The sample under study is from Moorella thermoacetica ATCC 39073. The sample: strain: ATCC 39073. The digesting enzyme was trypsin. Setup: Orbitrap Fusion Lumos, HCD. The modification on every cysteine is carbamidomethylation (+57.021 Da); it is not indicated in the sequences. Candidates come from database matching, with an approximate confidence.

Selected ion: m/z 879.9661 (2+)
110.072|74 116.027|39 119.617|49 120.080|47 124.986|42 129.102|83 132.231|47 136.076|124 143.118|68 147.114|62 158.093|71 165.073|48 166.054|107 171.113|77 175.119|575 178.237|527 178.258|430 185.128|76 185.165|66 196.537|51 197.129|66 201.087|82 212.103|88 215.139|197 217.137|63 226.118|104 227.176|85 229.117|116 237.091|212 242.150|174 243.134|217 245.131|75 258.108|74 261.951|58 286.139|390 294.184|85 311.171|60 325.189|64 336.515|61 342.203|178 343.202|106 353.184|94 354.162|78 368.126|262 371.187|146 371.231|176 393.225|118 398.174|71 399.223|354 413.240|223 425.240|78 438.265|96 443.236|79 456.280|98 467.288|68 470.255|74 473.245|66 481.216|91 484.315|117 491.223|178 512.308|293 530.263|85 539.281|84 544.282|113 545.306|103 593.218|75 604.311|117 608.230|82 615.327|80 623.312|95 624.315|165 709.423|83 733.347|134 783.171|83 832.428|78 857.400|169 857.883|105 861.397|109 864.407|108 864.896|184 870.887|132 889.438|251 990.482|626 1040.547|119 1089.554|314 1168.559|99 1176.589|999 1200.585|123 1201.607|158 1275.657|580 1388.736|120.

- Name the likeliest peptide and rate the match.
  {"LEAGLVSVTGVELSNDR": "99%"}

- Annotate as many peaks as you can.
  y11 at 1176.589, y9 at 990.482, y12 at 1275.657, y1 at 175.119, internal GVE at 286.139, internal GVEL at 399.223, y10 at 1089.554, y8 at 889.438, b2 at 243.134, a2 at 215.139, internal VEL at 342.203, y4 at 491.223, internal AGL at 242.150, b4 at 371.187, y6 at 733.347, y13 at 1388.736, y5 at 604.311, b4-H2O at 353.184, internal EAG at 258.108, y1-NH3 at 158.093

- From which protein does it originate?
  Ribosome-binding factor A (rbfA, Q2RJM4), residues 31 to 47; the same sequence is also encoded elsewhere (other genes: 1).

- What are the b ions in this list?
  b2 and b4.

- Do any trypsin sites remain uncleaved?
  Count: 0.

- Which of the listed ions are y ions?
  y1, y4, y5, y6, y8, y9, y10, y11, y12 and y13.